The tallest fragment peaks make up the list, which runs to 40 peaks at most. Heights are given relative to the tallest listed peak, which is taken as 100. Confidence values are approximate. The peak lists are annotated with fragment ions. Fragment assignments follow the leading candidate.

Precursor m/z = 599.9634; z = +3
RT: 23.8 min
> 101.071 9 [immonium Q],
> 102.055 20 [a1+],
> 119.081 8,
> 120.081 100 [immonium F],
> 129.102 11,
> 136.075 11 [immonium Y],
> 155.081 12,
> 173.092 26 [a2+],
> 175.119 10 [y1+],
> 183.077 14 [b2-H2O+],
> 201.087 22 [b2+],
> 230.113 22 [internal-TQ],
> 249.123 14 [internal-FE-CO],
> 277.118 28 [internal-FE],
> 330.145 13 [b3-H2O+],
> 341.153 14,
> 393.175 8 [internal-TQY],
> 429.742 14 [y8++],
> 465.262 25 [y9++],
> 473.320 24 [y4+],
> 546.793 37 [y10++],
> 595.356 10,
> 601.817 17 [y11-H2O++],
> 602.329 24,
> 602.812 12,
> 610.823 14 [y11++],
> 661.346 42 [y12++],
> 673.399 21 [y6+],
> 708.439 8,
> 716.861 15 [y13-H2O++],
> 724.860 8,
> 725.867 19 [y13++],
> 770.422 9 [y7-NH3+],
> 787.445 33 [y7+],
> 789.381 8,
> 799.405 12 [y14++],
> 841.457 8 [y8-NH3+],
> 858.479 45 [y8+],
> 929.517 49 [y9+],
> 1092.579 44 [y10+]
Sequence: EAFETQYAANAEGKLR, probability 99%
Modifications: none
Elemental formula: C78H120N22O27
Calculated monoisotopic mass: 1796.8693 Da
Precursor error: -0.5 ppm
Matched intensity: 86%
Backbone bonds with an ion: 11 of 15
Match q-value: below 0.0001
Observed mass: 1796.868 Da
Order not fixed by the main ion series: E1-A2, A11-E12, G13-L15

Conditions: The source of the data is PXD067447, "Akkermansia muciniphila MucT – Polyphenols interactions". The biological material was derived from Akkermansia muciniphila ATCC BAA-835. Recorded for this sample: strain: MucT (ATCC BAA-835); material: cells; medium: basal medium; treatment: vehicle control; time: 12 h. Enzyme used for proteolysis: trypsin. Instrument and fragmentation method: Orbitrap Exploris 480, HCD.